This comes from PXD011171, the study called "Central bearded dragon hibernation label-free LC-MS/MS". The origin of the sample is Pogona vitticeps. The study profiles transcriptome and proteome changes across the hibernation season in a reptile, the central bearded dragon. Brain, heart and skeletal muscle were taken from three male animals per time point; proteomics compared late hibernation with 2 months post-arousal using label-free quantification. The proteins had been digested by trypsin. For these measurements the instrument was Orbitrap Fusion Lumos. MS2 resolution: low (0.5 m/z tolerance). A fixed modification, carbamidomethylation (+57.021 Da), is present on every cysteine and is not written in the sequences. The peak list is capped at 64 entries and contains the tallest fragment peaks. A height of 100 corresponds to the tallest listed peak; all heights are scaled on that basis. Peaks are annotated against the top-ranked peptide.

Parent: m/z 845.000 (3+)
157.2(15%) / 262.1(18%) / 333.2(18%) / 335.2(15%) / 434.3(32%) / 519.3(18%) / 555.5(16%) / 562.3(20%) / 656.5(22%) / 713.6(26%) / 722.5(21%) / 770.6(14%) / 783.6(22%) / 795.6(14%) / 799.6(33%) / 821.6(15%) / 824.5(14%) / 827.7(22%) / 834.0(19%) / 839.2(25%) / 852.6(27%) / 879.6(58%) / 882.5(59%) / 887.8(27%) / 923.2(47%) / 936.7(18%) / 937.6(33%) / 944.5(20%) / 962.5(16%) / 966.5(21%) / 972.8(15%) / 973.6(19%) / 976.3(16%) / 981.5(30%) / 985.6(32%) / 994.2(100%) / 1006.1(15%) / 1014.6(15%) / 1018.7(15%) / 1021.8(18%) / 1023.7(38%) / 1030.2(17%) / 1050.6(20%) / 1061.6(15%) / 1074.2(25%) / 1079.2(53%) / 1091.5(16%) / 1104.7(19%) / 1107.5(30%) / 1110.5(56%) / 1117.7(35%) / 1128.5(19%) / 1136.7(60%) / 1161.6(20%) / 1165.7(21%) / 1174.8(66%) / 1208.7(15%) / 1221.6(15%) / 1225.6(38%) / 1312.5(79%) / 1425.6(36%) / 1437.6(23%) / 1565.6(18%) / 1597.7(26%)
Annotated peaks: 157.2 -> y1-H2O | 262.1 -> b2 | 335.2 -> y2 | 434.3 -> y3 | 519.3 -> a5 | 562.3 -> y4 | 713.6 -> y11++ | 722.5 -> y5 | 799.6 -> y13++ | 839.2 -> precursor-H2O+++ | 879.6 -> y14++ | 882.5 -> y6 | 936.7 -> y15++ | 976.3 -> b9-NH3 | 981.5 -> y7 | 994.2 -> y16++ | 1050.6 -> y17++ or b18++ | 1079.2 -> y18++ | 1110.5 -> y8 | 1136.7 -> y19++ | 1221.6 -> b11 | 1225.6 -> y9 | 1312.5 -> y10 | 1425.6 -> y11 | 1597.7 -> y13
Peptide candidates:
#1 TCDGINDCGDLSDEVCCKVCR, probability 0.99
Modifications: only the fixed ones | Formula: C95H157N31O40S5 | Protein match: Complement factor I (CFI, A0ABM5GJT7) | Protein positions: 233-253 | Organism: Pogona vitticeps | Precursor neutral mass: 2531.978 Da